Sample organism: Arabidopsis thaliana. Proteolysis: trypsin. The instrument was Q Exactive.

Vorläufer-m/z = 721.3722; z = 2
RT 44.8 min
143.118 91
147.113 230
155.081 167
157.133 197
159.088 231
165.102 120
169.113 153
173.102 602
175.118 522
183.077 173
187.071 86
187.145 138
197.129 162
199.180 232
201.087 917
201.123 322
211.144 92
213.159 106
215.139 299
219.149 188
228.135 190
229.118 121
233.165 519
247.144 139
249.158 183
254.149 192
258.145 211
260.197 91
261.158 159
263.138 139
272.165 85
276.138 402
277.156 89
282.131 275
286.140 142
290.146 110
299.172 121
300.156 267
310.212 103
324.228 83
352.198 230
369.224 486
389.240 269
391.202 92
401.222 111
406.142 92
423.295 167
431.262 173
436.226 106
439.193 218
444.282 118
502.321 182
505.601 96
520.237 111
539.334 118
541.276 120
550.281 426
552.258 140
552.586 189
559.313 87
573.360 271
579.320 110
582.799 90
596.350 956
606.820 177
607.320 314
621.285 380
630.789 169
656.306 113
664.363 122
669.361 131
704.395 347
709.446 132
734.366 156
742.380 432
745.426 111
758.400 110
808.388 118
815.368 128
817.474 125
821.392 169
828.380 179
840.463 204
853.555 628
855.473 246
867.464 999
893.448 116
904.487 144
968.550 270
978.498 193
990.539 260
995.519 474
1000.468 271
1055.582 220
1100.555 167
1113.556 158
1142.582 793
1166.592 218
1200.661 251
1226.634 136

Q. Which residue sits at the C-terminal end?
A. Lysine, K.

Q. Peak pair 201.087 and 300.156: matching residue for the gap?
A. It works out to 99.069, which fits valine (V) (residue mass 99.068).

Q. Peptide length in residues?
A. Length: 12 residues.

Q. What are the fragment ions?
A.
147.11 y1 +K
389.24 y3 +LE
502.32 y4 +L
573.36 y5 +A
704.40 y6 +M
867.46 y7 +Y
995.52 y8 +Q
1142.58 y9 +F
201.09 b2 +EA
300.16 b3 +V
1166.59 b10
258.15 y2-H2O
978.50 y8-NH3
183.08 b2-H2O
272.17 a3

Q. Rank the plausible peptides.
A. EAVFQYMALLEK, probability 0.99

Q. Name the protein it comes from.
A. E3 ubiquitin-protein ligase BRE1-like 1 (HUB1, Q8RXD6), residues 369 to 380 (not unique: other genes encoding it, 3).

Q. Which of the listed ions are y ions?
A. y1, y3, y4, y5, y6, y7, y8 and y9.

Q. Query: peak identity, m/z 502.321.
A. The signal at m/z 502.321 corresponds to y4, namely the last 4 residues (LLEK), charge 1+.

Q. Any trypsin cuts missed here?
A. No.